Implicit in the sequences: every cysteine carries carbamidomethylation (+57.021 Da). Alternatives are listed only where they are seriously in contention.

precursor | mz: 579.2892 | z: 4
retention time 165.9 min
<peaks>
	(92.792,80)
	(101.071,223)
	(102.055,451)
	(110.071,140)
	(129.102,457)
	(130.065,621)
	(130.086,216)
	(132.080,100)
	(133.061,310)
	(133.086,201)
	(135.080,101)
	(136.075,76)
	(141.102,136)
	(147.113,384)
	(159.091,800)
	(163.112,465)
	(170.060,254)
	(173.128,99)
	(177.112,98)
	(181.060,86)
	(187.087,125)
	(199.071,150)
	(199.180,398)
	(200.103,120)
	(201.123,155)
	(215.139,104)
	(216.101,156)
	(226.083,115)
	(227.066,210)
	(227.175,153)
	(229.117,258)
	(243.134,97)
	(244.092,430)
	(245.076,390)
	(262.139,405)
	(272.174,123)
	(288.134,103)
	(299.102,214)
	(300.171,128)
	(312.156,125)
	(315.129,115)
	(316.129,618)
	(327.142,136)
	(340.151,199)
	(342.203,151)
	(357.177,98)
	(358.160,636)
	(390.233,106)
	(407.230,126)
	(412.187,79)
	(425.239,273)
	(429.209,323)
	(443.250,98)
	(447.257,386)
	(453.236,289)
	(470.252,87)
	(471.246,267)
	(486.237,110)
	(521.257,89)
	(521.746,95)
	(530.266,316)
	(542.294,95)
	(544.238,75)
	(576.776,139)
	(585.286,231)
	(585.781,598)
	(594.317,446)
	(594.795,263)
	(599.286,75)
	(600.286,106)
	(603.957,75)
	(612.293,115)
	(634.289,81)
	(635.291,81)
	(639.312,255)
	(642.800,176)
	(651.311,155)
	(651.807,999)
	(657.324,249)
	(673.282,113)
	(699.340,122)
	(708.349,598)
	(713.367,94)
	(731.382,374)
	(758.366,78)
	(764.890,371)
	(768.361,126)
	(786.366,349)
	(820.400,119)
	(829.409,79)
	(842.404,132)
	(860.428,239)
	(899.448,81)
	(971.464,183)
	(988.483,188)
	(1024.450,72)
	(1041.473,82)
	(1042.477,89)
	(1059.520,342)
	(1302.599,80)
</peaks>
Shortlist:
1. EDLIWELLNQ[Deamidated]AQEHFGKDK [60%]
2. EDLIWELLN[Deamidated]QAQEHFGKDK [40%]
Positional isomers that this scan does not fully resolve.
Taxon: Homo sapiens
Observed mass: 2313.128 Da
Peak labels for the first candidate: 101.071 Imm-Q; 102.055 a1; 110.071 Imm-H; 129.102 y1-H2O; 130.086 y1-NH3; 147.113 y1; 159.091 Imm-W; 199.180 int(LI-CO); 200.103 int(AQ); 201.123 int(DL-CO); 215.139 int(EL-CO); 227.066 b2-H2O; 227.175 int(LI); 229.117 int(DL); 243.134 int(EL); 244.092 int(NQ[Deamidated]); 245.076 b2; 262.139 y2; 272.174 int(IW-CO); 288.134 int(WE-CO); 300.171 int(IW); 315.129 int(NQ[Deamidated]A); 316.129 int(WE); 340.151 b3-H2O; 342.203 int(DLI); 357.177 int(LNQ[Deamidated]); 358.160 b3; 390.233 y3; 429.209 int(IWE); 443.250 a4; 447.257 y4; 453.236 b4-H2O; 470.252 int(HFGK); 471.246 b4; 486.237 y8-NH3++; 521.257 y9-H2O++; 521.746 y9-NH3++; 530.266 y9++; 542.294 int(LIWE); 585.781 y10-H2O++; 594.317 y5; 639.312 b5-H2O; 642.800 y11-H2O++; 651.807 y11++; 657.324 b5; 699.340 y12-H2O++; 708.349 y12++; 713.367 y6-H2O; 731.382 y6; 758.366 a6; 764.890 y13++; 768.361 b6-H2O; 786.366 b6; 820.400 y14-H2O++; 829.409 y14++; 860.428 y7; 899.448 b7; 971.464 y8-NH3; 988.483 y8; 1059.520 y9; 1302.599 y11

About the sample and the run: Origin (species): Homo sapiens. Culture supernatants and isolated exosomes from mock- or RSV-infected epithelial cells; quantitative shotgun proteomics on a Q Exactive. The proteins underwent trypsin digestion. Fragment ions were generated by HCD.